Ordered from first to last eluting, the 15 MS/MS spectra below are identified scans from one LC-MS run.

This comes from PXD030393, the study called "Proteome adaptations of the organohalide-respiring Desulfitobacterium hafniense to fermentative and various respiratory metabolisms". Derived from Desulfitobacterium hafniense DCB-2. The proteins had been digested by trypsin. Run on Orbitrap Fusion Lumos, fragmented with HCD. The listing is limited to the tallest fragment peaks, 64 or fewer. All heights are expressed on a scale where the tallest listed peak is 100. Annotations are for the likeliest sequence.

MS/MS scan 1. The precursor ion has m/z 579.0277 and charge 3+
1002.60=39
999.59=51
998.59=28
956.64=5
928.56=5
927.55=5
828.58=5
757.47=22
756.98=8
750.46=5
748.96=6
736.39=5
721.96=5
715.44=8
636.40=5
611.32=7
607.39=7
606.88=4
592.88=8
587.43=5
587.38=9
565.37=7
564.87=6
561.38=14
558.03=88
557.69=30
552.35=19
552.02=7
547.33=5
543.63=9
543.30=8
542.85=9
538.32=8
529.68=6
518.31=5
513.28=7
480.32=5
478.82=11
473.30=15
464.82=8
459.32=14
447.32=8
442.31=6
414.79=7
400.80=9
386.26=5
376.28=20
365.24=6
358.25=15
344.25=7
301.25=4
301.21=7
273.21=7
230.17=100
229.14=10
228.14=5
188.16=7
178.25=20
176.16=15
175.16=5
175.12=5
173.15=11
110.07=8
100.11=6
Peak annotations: 376.28 y1+ +K[TMT6plex], 587.43 b1+ +[TMT6plex]-K[TMT6plex], 358.25 b2++ +Q, 828.58 b3+ +L, 414.79 b3++, 956.64 b4+ +Q, 478.82 b4++, 542.85 b5++ +Q, 606.88 b6++ +Q, 459.32 y2-CH4SO+, 587.38 y3-CH4SO+, 715.44 y4-CH4SO+, 557.69 parent-CH4SO+++, 230.17 intact tag
Shortlist:
1. [TMT6plex]-K[TMT6plex]QLQQQM[Oxidation]K[TMT6plex] [probable, 90%]
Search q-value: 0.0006
Protein's organism: Desulfitobacterium hafniense

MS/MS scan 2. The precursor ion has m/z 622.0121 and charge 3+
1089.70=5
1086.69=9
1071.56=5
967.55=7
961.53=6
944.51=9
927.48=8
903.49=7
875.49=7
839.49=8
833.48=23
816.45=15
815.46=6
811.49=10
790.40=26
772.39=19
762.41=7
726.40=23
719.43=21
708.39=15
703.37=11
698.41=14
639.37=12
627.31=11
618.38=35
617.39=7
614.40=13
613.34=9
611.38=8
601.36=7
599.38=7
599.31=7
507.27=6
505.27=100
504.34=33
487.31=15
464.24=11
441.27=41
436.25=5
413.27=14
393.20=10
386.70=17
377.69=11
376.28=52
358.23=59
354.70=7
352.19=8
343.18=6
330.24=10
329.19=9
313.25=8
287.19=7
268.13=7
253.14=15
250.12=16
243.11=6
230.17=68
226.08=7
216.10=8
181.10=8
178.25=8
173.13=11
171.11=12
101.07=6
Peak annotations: 376.28 y1+ +K[TMT6plex], 504.34 y2+ +Q, 618.38 y3+ +N, 719.43 y4+ +T, 833.48 y5+ +N, 961.53 y6+ +Q, 287.19 b1+ +[TMT6plex]-G, 358.23 b2+ +A, 505.27 b3+ +M[Oxidation], 703.37 b5+ +PT, 790.40 b6+ +S, 903.49 b7+ +L, 487.31 y2-NH3+, 601.36 y3-NH3+, 815.46 y5-H2O+, 816.45 y5-NH3+, 944.51 y6-NH3+, 441.27 b3-CH4SO+, 639.37 b5-CH4SO+, 726.40 b6-CH4SO+, 772.39 b6-H2O+, 839.49 b7-CH4SO+, 967.55 b8-CH4SO+, 330.24 a2+, 762.41 a6+, 875.49 a7+, 216.10 int NT, 243.11 int QN, 329.19 int SLQ, 101.07 imm(Q), 230.17 intact tag
Shortlist:
1. [TMT6plex]-GAM[Oxidation]PTSLQNTNQK[TMT6plex] [secure, 99%]
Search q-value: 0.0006
Protein's organism: Desulfitobacterium hafniense

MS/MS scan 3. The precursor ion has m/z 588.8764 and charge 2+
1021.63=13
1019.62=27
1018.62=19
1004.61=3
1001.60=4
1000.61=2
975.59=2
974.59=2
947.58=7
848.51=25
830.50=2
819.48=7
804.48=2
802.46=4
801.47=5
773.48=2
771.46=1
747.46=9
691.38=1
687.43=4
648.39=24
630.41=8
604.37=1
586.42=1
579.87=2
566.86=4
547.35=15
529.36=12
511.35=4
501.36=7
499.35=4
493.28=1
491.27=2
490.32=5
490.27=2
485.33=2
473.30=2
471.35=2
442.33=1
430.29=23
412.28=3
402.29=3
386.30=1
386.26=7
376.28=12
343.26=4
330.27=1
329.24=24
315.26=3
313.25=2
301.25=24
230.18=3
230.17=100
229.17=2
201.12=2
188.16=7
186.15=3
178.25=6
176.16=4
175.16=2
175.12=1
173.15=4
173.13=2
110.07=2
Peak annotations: 376.28 y1+ +K[TMT6plex], 490.32 y2+ +N, 648.39 y4+ +AS, 848.51 y6+ +IS, 329.24 b1+ +[TMT6plex]-V, 442.33 b2+ +I, 529.36 b3+ +S, 687.43 b5+ +AS, 801.47 b6+ +N, 473.30 y2-NH3+, 830.50 y6-H2O+, 511.35 b3-H2O+, 301.25 a1+, 501.36 a3+, 773.48 a6+, 579.87 parent-H2O++, 230.17 intact tag
Shortlist:
1. [TMT6plex]-VISASNK[TMT6plex] [probable, 90%]
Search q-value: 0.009
Protein's organism: Desulfitobacterium hafniense

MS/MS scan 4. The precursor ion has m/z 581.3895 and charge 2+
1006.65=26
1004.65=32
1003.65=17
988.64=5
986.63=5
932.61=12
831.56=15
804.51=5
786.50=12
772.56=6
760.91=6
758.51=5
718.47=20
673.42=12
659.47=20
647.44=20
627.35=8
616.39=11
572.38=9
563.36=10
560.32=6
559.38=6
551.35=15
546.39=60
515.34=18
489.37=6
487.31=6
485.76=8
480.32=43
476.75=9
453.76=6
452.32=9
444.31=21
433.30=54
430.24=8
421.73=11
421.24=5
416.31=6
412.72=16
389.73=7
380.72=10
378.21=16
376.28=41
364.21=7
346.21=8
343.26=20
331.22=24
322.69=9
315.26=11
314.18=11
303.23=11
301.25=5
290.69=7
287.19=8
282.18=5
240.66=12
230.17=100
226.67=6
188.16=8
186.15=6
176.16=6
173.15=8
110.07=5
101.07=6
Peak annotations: 376.28 y1+ +K[TMT6plex], 489.37 y2+ +L, 546.39 y3+ +G, 647.44 y4+ +T, 718.47 y5+ +A, 831.56 y6+ +L, 331.22 b1+ +[TMT6plex]-T, 444.31 b2+ +L, 515.34 b3+ +A, 616.39 b4+ +T, 673.42 b5+ +G, 786.50 b6+ +L, 303.23 a1+, 416.31 a2+, 758.51 a6+, 572.38 parent-H2O++, 230.17 intact tag
Shortlist:
1. [TMT6plex]-TLATGLK[TMT6plex] [secure, 99%]
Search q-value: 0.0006
Protein's organism: Desulfitobacterium hafniense

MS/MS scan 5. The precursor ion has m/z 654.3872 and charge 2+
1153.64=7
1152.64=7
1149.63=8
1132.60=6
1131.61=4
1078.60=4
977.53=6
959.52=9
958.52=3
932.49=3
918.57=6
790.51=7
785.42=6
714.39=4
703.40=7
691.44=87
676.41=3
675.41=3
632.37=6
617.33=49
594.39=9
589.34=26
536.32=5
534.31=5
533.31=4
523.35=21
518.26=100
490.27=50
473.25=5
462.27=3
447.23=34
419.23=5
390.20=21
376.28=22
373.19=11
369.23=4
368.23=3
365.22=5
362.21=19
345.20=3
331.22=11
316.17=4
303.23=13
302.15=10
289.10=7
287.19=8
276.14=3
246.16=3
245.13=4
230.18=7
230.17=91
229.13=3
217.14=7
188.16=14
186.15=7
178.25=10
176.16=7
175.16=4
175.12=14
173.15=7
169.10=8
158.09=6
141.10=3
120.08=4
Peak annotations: 376.28 y1+ +K[TMT6plex], 523.35 y2+ +F, 594.39 y3+ +A, 691.44 y4+ +P, 790.51 y5+ +V, 918.57 y7+ +GA, 390.20 b1+ +[TMT6plex]-C[Carbamidomethyl], 447.23 b2+ +G, 518.26 b3+ +A, 617.33 b4+ +V, 714.39 b5+ +P, 785.42 b6+ +A, 932.49 b7+ +F, 362.21 a1+, 419.23 a2+, 490.27 a3+, 589.34 a4+, 141.10 int PA-CO, 169.10 int PA, 316.17 int PAF, 120.08 imm(F), 230.17 intact tag
Shortlist:
1. [TMT6plex]-C[Carbamidomethyl]GAVPAFK[TMT6plex] [secure, 99%]
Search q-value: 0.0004
Protein's organism: Desulfitobacterium hafniense

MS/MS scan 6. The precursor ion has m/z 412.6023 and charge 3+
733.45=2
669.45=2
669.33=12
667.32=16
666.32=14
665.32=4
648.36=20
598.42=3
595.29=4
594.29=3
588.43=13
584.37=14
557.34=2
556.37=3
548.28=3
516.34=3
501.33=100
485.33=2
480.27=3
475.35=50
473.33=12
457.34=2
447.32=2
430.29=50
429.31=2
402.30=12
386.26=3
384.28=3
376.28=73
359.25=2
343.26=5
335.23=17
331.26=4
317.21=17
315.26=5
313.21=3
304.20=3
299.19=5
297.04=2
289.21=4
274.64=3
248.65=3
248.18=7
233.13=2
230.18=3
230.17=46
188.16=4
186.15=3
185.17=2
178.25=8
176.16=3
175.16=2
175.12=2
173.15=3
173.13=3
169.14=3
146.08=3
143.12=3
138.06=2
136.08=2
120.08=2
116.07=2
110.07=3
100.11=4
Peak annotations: 376.28 y1+ +K[TMT6plex], 475.35 y2+ +V, 588.43 y3+ +I, 317.21 b1+ +[TMT6plex]-S, 430.29 b2+ +L, 501.33 b3+ +A, 648.36 b4+ +M[Oxidation], 359.25 y1-NH3+, 457.34 y2-H2O+, 584.37 b4-CH4SO+, 289.21 a1+, 402.30 a2+, 473.33 a3+, 230.17 intact tag
Shortlist:
1. [TMT6plex]-SLAM[Oxidation]IVK[TMT6plex] [secure, 99%]
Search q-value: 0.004
Protein's organism: Desulfitobacterium hafniense

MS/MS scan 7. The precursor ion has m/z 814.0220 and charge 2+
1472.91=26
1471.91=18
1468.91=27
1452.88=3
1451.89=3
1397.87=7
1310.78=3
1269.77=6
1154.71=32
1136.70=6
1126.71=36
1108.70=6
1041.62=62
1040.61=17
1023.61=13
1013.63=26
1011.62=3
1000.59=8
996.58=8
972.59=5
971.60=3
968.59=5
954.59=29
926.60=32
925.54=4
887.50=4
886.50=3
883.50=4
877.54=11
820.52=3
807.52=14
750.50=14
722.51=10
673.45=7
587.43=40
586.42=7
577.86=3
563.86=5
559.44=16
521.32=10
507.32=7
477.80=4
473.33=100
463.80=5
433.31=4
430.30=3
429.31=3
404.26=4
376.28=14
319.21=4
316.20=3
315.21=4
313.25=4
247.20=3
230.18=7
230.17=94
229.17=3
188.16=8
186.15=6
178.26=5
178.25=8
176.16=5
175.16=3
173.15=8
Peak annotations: 376.28 y1+ +K[TMT6plex], 473.33 y2+ +P, 586.42 y3+ +L, 673.45 y4+ +S, 820.52 y5+ +F, 877.54 y6+ +G, 1040.61 y7+ +Y, 587.43 b1+ +[TMT6plex]-K[TMT6plex], 750.50 b2+ +Y, 807.52 b3+ +G, 954.59 b4+ +F, 477.80 b4++, 1041.62 b5+ +S, 521.32 b5++, 1154.71 b6+ +L, 577.86 b6++, 1023.61 b5-H2O+, 1136.70 b6-H2O+, 559.44 a1+, 722.51 a2+, 926.60 a4+, 1013.63 a5+, 1126.71 a6+, 230.17 intact tag
Shortlist:
1. [TMT6plex]-K[TMT6plex]YGFSLPK[TMT6plex] [secure, 99%]
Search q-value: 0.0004
Protein's organism: Desulfitobacterium hafniense

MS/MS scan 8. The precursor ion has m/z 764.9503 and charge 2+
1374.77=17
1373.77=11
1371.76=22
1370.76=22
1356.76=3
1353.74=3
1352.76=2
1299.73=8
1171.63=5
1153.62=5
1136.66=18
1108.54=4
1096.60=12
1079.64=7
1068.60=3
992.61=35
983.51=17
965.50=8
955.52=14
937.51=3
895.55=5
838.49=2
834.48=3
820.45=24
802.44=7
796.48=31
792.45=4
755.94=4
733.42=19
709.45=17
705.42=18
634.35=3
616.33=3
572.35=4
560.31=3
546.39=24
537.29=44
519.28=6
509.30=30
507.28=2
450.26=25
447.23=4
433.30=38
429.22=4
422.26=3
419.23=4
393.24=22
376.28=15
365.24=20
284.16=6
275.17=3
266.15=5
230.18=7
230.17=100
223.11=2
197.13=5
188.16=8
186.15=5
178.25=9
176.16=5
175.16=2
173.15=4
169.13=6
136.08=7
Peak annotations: 376.28 y1+ +K[TMT6plex], 433.30 y2+ +G, 546.39 y3+ +L, 709.45 y4+ +Y, 796.48 y5+ +S, 895.55 y6+ +V, 992.61 y7+ +P, 1079.64 y8+ +S, 1136.66 y9+ +G, 393.24 b1+ +[TMT6plex]-Y, 450.26 b2+ +G, 537.29 b3+ +S, 634.35 b4+ +P, 733.42 b5+ +V, 820.45 b6+ +S, 983.51 b7+ +Y, 1096.60 b8+ +L, 1153.62 b9+ +G, 519.28 b3-H2O+, 616.33 b4-H2O+, 802.44 b6-H2O+, 965.50 b7-H2O+, 365.24 a1+, 422.26 a2+, 509.30 a3+, 705.42 a5+, 792.45 a6+, 955.52 a7+, 1068.60 a8+, 755.94 parent-H2O++, 169.13 int PV-CO, 197.13 int PV, 266.15 int SPV-H2O, 284.16 int SPV, 447.23 int PVSY, 560.31 int PVSYL, 136.08 imm(Y), 230.17 intact tag
Shortlist:
1. [TMT6plex]-YGSPVSYLGK[TMT6plex] [secure, 99%]
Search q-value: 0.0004
Protein's organism: Desulfitobacterium hafniense

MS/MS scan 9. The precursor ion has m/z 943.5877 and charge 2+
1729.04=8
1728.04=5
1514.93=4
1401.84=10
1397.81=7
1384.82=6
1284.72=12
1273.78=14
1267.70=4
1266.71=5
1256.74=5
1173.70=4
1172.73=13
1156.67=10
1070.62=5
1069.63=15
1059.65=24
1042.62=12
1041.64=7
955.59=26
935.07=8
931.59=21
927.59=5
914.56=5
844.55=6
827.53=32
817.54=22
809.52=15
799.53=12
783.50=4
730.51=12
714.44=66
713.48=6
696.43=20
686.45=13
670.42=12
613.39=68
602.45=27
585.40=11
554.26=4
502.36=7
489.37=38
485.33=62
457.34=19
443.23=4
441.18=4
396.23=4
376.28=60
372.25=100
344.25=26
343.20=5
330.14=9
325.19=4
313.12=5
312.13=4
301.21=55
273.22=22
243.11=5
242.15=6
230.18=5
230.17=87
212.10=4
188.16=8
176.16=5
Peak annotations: 376.28 y1+ +K[TMT6plex], 489.37 y2+ +L, 602.45 y3+ +L, 730.51 y4+ +Q, 817.54 y5+ +S, 931.59 y6+ +N, 1059.65 y7+ +Q, 1172.73 y8+ +I, 1273.78 y9+ +T, 1401.84 y10+ +Q, 1514.93 y11+ +I, 301.21 b1+ +[TMT6plex]-A, 372.25 b2+ +A, 485.33 b3+ +I, 613.39 b4+ +Q, 714.44 b5+ +T, 827.53 b6+ +I, 955.59 b7+ +Q, 1069.63 b8+ +N, 1156.67 b9+ +S, 1284.72 b10+ +Q, 1397.81 b11+ +L, 713.48 y4-NH3+, 799.53 y5-H2O+, 914.56 y6-NH3+, 1041.64 y7-H2O+, 1042.62 y7-NH3+, 1384.82 y10-NH3+, 696.43 b5-H2O+, 809.52 b6-H2O+, 1266.71 b10-H2O+, 1267.70 b10-NH3+, 273.22 a1+, 344.25 a2+, 457.34 a3+, 585.40 a4+, 686.45 a5+, 927.59 a7+, 935.07 parent-NH3++, 242.15 int IQ, 243.11 int QN, 312.13 int QNS-H2O, 325.19 int IQT-H2O, 330.14 int QNS, 343.20 int IQT, 443.23 int IQNS, 230.17 intact tag
Shortlist:
1. [TMT6plex]-AAIQTIQNSQLLK[TMT6plex] [secure, 99%]
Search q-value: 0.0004
Protein's organism: Desulfitobacterium hafniense

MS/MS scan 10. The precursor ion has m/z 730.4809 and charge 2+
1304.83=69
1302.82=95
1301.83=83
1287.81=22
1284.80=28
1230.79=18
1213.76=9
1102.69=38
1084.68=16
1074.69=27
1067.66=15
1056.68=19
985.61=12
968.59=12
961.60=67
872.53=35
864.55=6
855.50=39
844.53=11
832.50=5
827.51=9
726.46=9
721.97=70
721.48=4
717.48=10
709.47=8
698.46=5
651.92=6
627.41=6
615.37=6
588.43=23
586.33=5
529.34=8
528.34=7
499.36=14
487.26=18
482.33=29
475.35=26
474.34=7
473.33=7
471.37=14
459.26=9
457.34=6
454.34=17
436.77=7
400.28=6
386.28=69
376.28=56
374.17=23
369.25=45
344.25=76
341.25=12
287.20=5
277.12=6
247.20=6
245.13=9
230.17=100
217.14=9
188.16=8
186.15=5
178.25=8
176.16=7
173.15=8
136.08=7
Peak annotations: 376.28 y1+ +K[TMT6plex], 475.35 y2+ +V, 588.43 y3+ +I, 717.48 y4+ +E, 864.55 y5+ +F, 961.60 y6+ +P, 1074.69 y7+ +L, 386.28 b1+ +[TMT6plex]-R, 499.36 b2+ +L, 872.53 b5+ +PFE, 436.77 b5++, 985.61 b6+ +I, 1084.68 b7+ +V, 457.34 y2-H2O+, 1056.68 y7-H2O+, 482.33 b2-NH3+, 726.46 b4-NH3+, 855.50 b5-NH3+, 968.59 b6-NH3+, 1067.66 b7-NH3+, 471.37 a2+, 844.53 a5+, 721.48 parent-H2O++, 721.97 parent-NH3++, 217.14 int PF-CO, 245.13 int PF, 277.12 int FE, 374.17 int PFE, 487.26 int LPFE, 586.33 int PFEIV, 230.17 intact tag
Shortlist:
1. [TMT6plex]-RLPFEIVK[TMT6plex] [secure, 99%]
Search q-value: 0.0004
Protein's organism: Desulfitobacterium hafniense

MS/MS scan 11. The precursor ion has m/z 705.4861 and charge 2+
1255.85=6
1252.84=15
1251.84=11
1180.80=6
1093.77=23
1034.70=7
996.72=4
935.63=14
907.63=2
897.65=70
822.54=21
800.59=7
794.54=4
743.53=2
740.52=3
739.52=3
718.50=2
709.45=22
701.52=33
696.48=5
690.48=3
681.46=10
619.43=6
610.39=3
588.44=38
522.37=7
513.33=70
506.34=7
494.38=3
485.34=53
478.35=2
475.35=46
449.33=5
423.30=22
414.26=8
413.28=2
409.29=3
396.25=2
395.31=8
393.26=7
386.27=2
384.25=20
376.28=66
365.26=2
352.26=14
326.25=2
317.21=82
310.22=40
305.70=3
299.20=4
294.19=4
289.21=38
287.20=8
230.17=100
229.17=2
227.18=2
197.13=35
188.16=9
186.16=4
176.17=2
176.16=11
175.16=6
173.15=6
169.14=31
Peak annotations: 376.28 y1+ +K[TMT6plex], 475.35 y2+ +V, 588.44 y3+ +L, 701.52 y4+ +L, 800.59 y5+ +V, 897.65 y6+ +P, 449.33 y6++, 996.72 y7+ +V, 1093.77 y8+ +P, 317.21 b1+ +[TMT6plex]-S, 414.26 b2+ +P, 513.33 b3+ +V, 610.39 b4+ +P, 709.45 b5+ +V, 822.54 b6+ +L, 935.63 b7+ +L, 1034.70 b8+ +V, 396.25 b2-H2O+, 289.21 a1+, 386.27 a2+, 485.34 a3+, 681.46 a5+, 794.54 a6+, 907.63 a7+, 696.48 parent-H2O++, 169.14 int PV-CO, 197.13 int PV, 227.18 int LL, 294.19 int PVP, 310.22 int PVL, 326.25 int VLL, 393.26 int PVPV, 409.29 int VPVL, 423.30 int PVLL, 506.34 int PVPVL, 522.37 int PVLLV, 619.43 int PVPVLL, 230.17 intact tag
Shortlist:
1. [TMT6plex]-SPVPVLLVK[TMT6plex] [secure, 99%]
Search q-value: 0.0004
Protein's organism: Desulfitobacterium hafniense

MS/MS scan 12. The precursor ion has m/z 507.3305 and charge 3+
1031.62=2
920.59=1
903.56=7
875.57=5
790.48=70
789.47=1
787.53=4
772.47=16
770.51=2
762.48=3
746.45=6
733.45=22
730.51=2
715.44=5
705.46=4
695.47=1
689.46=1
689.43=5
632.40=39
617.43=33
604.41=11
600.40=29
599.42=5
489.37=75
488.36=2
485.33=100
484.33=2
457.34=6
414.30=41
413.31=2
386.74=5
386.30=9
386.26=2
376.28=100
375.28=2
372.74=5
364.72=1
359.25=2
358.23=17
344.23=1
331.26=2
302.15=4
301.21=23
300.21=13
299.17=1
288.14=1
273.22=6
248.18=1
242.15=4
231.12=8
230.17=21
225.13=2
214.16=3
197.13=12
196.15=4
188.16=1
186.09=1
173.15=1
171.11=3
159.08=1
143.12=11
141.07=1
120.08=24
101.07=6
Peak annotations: 376.28 y1+ +K[TMT6plex], 489.37 y2+ +I, 617.43 y3+ +Q, 730.51 y4+ +L, 787.53 y5+ +G, 301.21 b1+ +[TMT6plex]-A, 414.30 b2+ +I, 485.33 b3+ +A, 632.40 b4+ +F, 733.45 b5+ +T, 790.48 b6+ +G, 903.56 b7+ +L, 1031.62 b8+ +Q, 359.25 y1-NH3+, 599.42 y3-H2O+, 600.40 y3-NH3+, 770.51 y5-NH3+, 715.44 b5-H2O+, 772.47 b6-H2O+, 273.22 a1+, 386.30 a2+, 457.34 a3+, 604.41 a4+, 705.46 a5+, 762.48 a6+, 875.57 a7+, 141.07 int TG-H2O, 143.12 int GL-CO, 159.08 int TG, 171.11 int GL, 214.16 int LQ-CO, 242.15 int LQ, 299.17 int GLQ, 101.07 imm(Q), 120.08 imm(F), 230.17 intact tag
Shortlist:
1. [TMT6plex]-AIAFTGLQIK[TMT6plex] [secure, 99%]
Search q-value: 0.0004
Protein's organism: Desulfitobacterium hafniense

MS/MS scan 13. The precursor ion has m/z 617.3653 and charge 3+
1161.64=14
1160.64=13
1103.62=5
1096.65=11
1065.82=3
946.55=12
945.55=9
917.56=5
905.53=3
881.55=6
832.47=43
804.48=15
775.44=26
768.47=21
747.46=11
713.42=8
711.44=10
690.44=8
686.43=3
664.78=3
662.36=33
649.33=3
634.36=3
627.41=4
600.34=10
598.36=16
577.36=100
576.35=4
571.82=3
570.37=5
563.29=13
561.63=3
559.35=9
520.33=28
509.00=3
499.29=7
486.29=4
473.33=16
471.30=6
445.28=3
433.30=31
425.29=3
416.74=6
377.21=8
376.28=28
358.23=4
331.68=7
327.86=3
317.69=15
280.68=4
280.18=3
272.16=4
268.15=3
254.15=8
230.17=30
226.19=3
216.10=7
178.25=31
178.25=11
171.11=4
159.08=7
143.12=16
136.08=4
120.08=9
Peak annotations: 376.28 y1+ +K[TMT6plex], 433.30 y2+ +G, 520.33 y3+ +S, 577.36 y4+ +G, 690.44 y5+ +I, 747.46 y6+ +G, 804.48 y7+ +G, 905.53 y8+ +T, 377.21 b1+ +[TMT6plex]-M[Oxidation], 563.29 b2+ +W, 662.36 b3+ +V, 775.44 b4+ +I, 832.47 b5+ +G, 945.55 b6+ +L, 1103.62 b8+ +TG, 1160.64 b9+ +G, 559.35 y4-H2O+, 280.18 y4-H2O++, 499.29 b2-CH4SO+, 598.36 b3-CH4SO+, 711.44 b4-CH4SO+, 768.47 b5-CH4SO+, 881.55 b6-CH4SO+, 1096.65 b9-CH4SO+, 634.36 a3+, 917.56 a6+, 143.12 int IG-CO, 159.08 int TG, 171.11 int IG, 216.10 int TGG, 254.15 int GLT-H2O, 272.16 int GLT, 230.17 intact tag, 1161.64 b9+ isotope
Shortlist:
1. [TMT6plex]-M[Oxidation]WVIGLTGGIGSGK[TMT6plex] [secure, 99%]
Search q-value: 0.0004
Protein's organism: Desulfitobacterium hafniense

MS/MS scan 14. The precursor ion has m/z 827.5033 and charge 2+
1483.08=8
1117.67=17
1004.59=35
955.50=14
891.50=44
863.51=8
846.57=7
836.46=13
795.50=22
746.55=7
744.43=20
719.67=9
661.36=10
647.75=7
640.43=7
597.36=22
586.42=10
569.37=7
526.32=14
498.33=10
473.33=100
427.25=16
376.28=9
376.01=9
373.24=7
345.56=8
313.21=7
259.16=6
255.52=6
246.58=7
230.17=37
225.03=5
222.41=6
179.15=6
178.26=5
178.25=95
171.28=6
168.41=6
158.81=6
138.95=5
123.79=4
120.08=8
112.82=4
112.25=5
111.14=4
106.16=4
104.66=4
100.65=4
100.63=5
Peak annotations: 376.28 y1+ +K[TMT6plex], 473.33 y2+ +P, 586.42 y3+ +I, 846.57 y5+ +FL, 661.36 b4+, 955.50 b6+ +FF, 427.25 b2-CH4SO+, 526.32 b3-CH4SO+, 597.36 b4-CH4SO+, 744.43 b5-CH4SO+, 891.50 b6-CH4SO+, 1004.59 b7-CH4SO+, 1117.67 b8-CH4SO+, 795.50 parent-CH4SO++, 120.08 imm(F), 230.17 intact tag
Shortlist:
1. [TMT6plex]-M[Oxidation]NVAFFLIPK[TMT6plex] [secure, 99%]
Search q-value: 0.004
Protein's organism: Desulfitobacterium hafniense

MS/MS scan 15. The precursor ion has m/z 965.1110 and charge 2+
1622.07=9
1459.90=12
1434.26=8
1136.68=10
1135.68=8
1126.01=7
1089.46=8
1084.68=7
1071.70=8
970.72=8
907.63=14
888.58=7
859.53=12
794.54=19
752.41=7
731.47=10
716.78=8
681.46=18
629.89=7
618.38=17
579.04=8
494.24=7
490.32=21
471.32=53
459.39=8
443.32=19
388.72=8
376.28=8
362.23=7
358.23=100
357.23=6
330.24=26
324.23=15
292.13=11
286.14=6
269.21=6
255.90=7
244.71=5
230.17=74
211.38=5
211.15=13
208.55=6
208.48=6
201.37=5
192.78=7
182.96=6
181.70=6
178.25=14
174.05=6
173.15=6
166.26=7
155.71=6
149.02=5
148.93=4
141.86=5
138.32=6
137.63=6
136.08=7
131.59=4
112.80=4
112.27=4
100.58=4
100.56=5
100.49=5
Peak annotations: 376.28 y1+ +K[TMT6plex], 490.32 y2+ +N, 618.38 y3+ +Q, 731.47 y4+ +I, 859.53 y5+ +Q, 1135.68 y7+ +LY, 358.23 b1+ +[TMT6plex]-Q, 471.32 b2+ +L, 681.46 b4+ +PL, 794.54 b5+ +L, 907.63 b6+ +L, 330.24 a1+, 443.32 a2+, 211.15 int LP, 292.13 int YQ, 324.23 int LPL, 136.08 imm(Y), 230.17 intact tag, 1136.68 y7+ isotope
Shortlist:
1. [TMT6plex]-QLPLLLYQIQNK[TMT6plex] [secure, 99%]
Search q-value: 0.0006
Protein's organism: Desulfitobacterium hafniense